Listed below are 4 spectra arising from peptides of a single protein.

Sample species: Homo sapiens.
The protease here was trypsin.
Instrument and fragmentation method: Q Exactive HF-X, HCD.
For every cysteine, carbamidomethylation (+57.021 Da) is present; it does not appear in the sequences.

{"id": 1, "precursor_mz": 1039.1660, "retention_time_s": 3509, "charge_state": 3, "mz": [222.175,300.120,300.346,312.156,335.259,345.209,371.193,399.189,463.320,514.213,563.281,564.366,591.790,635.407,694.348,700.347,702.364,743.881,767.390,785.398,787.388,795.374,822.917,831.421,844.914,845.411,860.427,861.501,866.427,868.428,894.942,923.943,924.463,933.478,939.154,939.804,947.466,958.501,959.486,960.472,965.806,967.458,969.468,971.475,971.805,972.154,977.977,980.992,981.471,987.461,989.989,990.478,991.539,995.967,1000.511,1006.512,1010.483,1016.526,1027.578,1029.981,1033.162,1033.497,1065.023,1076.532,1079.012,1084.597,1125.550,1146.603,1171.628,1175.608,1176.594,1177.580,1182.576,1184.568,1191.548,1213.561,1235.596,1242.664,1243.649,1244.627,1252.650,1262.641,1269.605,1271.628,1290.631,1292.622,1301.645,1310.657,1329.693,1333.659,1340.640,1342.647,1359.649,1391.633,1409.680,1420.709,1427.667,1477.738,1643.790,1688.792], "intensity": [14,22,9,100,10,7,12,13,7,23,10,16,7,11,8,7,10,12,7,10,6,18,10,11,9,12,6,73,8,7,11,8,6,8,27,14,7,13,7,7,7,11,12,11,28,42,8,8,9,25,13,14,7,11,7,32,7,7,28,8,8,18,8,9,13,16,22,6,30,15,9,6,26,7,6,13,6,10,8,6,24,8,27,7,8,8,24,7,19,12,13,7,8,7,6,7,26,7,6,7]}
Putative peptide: SDPVDPDK[+4.0251]EPEK[+4.0251]EDVSASGPS[+79.9663]PEATQLAK[+4.0251]
Probability: 0.99
Marked peaks: 312.156 -> int. DPV, 861.501 -> y8, 1006.512 -> parent-H3PO4^3+, 1171.628 -> y12-H3PO4, 1027.578 -> y10-H3PO4, 971.805 -> y27^3+, 1269.605 -> y12, 1182.576 -> y11, 1427.667 -> y14, 987.461 -> b9, 1252.650 -> y24-H3PO4^2+, 1301.645 -> y24^2+, 514.213 -> b5, 300.120 -> b3, 1125.550 -> y10, 1329.693 -> y14-H3PO4, 795.374 -> b14^2+, 1033.497 -> parent-NH3^3+, 1084.597 -> y11-H3PO4, 564.366 -> y5, 222.175 -> y2, 399.189 -> b4, 1340.640 -> y13, 1213.561 -> b11, 1079.012 -> b21-H3PO4^2+, 371.193 -> a4, 845.411 -> b15^2+ isotope, 967.458 -> b18^2+, 635.407 -> y6, 995.967 -> b19^2+, 335.259 -> y3, 563.281 -> y10^2+, 1242.664 -> y13-H3PO4, 702.364 -> int. PEK[+4.0251]EDV, 844.914 -> b15^2+, 1065.023 -> y20^2+, 923.943 -> b17^2+, 1033.162 -> parent-H2O^3+, 1292.622 -> y24-H2O^2+, 463.320 -> y4, 591.790 -> y11^2+, 700.347 -> int. PDK[+4.0251]EPE, 1010.483 -> y9-H2O, 345.209 -> int. PDK[+4.0251], 1688.792 -> b15, 1146.603 -> y22-H3PO4^2+, 1409.680 -> y14-H2O

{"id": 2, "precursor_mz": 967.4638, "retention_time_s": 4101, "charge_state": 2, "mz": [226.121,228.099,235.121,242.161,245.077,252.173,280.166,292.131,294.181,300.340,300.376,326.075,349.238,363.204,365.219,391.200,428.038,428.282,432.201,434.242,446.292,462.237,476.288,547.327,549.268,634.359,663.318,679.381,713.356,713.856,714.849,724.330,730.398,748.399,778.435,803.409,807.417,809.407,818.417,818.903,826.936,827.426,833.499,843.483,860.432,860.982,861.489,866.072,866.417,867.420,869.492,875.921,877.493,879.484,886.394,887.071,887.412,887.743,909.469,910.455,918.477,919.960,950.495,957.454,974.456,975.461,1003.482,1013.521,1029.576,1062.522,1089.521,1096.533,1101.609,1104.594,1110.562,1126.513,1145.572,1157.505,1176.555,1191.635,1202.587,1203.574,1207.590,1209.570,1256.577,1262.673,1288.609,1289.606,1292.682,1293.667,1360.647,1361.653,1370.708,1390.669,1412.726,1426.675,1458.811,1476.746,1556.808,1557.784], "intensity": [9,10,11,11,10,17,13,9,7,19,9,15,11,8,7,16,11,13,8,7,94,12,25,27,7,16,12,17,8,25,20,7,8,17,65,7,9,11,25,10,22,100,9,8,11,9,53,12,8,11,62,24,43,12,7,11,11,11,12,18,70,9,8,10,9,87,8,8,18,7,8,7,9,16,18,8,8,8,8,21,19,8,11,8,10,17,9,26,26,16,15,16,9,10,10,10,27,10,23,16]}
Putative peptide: LS[+79.9663]PPVASGGIPHQS[+79.9663]PPTK[+4.0251]
Probability: 0.99
Marked peaks: 827.426 -> y16^2+, 446.292 -> y4, 975.461 -> y8, 918.477 -> parent-H3PO4^2+, 778.435 -> y16-H3PO4^2+, 861.489 -> b10-H3PO4, 877.493 -> y8-H3PO4, 547.327 -> b6-H3PO4, 1458.811 -> y15-H3PO4, 1289.606 -> y12, 476.288 -> b5-H3PO4, 818.417 -> y16-H2O^2+, 1556.808 -> y15, 1191.635 -> y12-H3PO4, 1202.587 -> y11, 748.399 -> b9-H3PO4, 1262.673 -> y13-H3PO4, 1104.594 -> y11-H3PO4, 634.359 -> b7-H3PO4, 1361.653 -> y13 isotope, 1360.647 -> y13, 428.282 -> y4-H2O, 280.166 -> b3-H3PO4, 349.238 -> y3, 235.121 -> int. PH, 1390.669 -> b14-H3PO4, 957.454 -> y8-H2O, 818.903 -> y16-NH3^2+, 1145.572 -> y10, 724.330 -> y6-NH3, 365.219 -> int. PPVA, 294.181 -> int. PPV

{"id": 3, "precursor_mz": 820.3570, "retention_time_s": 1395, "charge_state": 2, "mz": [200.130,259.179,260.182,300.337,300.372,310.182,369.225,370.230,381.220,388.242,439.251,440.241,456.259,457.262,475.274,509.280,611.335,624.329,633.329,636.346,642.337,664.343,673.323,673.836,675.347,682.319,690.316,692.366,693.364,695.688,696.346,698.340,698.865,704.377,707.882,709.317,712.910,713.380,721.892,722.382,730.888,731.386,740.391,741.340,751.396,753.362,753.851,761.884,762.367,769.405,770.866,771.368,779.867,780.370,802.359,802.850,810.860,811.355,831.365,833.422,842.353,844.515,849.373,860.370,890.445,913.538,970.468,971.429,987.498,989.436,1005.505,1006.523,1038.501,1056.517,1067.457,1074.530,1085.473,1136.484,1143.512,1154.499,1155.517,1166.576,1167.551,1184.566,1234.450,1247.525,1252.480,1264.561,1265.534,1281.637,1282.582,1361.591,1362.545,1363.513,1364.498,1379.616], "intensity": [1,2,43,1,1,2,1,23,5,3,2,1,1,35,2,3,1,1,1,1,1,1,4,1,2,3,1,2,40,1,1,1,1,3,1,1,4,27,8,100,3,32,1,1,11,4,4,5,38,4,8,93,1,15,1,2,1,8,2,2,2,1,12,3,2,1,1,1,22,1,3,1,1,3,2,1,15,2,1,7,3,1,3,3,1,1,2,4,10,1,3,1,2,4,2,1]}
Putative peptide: R[+6.0201]PQS[+79.9663]PGAS[+79.9663]PSQAER[+6.0201]
Probability: 0.95
Marked peaks: 771.368 -> parent-H3PO4^2+, 260.182 -> b2, 693.364 -> y6, 457.262 -> b4-H3PO4, 370.230 -> b3-H2O, 987.498 -> y10-H3PO4, 1085.473 -> y10, 849.373 -> b8-H3PO4, 811.355 -> parent-H2O^2+, 1154.499 -> y11-H3PO4, 381.220 -> y3, 1363.513 -> y12-NH3, 388.242 -> b3, 509.280 -> y4, 860.370 -> y7, 675.347 -> y6-H2O, 833.422 -> y8-H3PO4, 310.182 -> y2, 1067.457 -> y10-H2O, 1252.480 -> y11, 842.353 -> y7-H2O, 890.445 -> y9-H3PO4, 1361.591 -> b13-H3PO4, 709.317 -> b6, 611.335 -> b6-H3PO4, 1234.450 -> y11-H2O, 1379.616 -> y13-H3PO4, 690.316 -> y13-H3PO4^2+

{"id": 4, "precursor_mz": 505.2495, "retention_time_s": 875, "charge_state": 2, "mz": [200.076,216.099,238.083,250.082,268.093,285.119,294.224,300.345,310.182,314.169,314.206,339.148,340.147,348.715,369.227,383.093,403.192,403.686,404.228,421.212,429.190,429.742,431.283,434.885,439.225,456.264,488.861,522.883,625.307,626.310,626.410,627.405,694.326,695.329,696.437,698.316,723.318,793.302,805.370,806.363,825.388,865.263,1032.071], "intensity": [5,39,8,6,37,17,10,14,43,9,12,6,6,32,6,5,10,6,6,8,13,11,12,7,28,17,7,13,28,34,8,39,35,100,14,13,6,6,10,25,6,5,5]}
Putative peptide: SQS[+79.9663]PVHLR[+6.0201]
Probability: 0.98
Marked peaks: 216.099 -> b2, 627.405 -> y5, 348.715 -> y6-H3PO4^2+, 456.264 -> parent-H3PO4^2+, 285.119 -> b3-H3PO4, 431.283 -> y3, 314.206 -> y5^2+, 294.224 -> y2, 383.093 -> b3

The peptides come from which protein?
Msx2-interacting protein (SPEN, Q96T58).